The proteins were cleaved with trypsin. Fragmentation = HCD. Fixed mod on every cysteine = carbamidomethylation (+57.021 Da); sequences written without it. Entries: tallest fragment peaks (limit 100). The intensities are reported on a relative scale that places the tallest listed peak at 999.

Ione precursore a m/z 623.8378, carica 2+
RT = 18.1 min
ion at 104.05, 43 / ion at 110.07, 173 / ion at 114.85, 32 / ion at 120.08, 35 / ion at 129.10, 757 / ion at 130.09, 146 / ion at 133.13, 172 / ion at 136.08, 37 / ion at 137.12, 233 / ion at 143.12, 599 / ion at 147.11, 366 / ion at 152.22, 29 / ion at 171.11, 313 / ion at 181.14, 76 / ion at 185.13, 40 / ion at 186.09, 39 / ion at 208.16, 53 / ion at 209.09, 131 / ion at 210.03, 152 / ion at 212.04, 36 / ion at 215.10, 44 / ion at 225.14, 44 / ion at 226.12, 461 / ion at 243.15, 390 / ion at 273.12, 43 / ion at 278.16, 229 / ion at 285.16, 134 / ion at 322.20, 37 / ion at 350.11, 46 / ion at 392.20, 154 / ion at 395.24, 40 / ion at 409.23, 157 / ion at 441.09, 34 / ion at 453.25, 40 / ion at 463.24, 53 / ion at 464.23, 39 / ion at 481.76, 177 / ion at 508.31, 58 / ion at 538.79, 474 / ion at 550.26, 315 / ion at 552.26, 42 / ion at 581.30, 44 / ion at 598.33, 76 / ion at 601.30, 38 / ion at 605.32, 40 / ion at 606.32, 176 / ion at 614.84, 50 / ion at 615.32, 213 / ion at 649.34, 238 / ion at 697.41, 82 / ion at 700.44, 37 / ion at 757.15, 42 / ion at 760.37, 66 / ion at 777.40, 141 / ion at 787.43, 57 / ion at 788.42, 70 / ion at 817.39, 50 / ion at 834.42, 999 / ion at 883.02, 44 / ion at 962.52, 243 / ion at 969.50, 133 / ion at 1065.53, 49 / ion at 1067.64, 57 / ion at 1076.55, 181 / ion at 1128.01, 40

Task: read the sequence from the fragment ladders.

The 2+ precursor at m/z 623.8378 corresponds to a neutral mass of 1245.661 Da.

The y series is read from the C-terminus and starts from water plus a proton (19.018):
y1 147.11: +128.09 = K
y2 278.16: +131.05 = M
y3 392.20: +114.04 = N
y4 463.24: +71.04 = A
y5 550.26: +87.02 = S
y6 649.34: +99.08 = V
y7 777.40: +128.06 = Q
y8 834.42: +57.02 = G
y9 962.52: +128.10 = K
y10 1076.55: +114.03 = N
The gap from the last y ion to the whole peptide (MH+) is 170.12, which corresponds to a gap consistent with A + V, or G + L/I

b series from the N-terminal end, starting value H+ (1.007):
b2 171.11: +170.10 = a gap consistent with A + V, or G + L/I
b3 285.16: +114.05 = N
b ion 598.33: +313.17 = unidentified residues
b ion 697.41: +99.08 = V

The steps fix [gap 170.10]NKGQVSANMK, where a mass stands for residues that they leave open.

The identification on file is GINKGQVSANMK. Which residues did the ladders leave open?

GI weighs 170.106, for the gap of 170.10.
Calculated mass 1245.650 Da; observed 1245.661 Da.

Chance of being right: 0.99
Matched peaks: 104.05: imm M; 129.10: y1-H2O; 130.09: y1-NH3; 143.12: a2; 147.11: y1; 171.11: b2; 186.09: internal GQ; 243.15: internal NK; 273.12: internal SAN; 278.16: y2; 285.16: b3; 392.20: y3; 395.24: b4-H2O; 453.25: b5-NH3; 463.24: y4; 481.76: y9++; 538.79: y10++; 550.26: y5; 581.30: b6-NH3; 598.33: b6; 614.84: precursor-H2O++; 615.32: precursor-NH3++; 649.34: y6; 697.41: b7; 760.37: y7-NH3; 777.40: y7; 817.39: y8-NH3; 834.42: y8; 962.52: y9; 1076.55: y10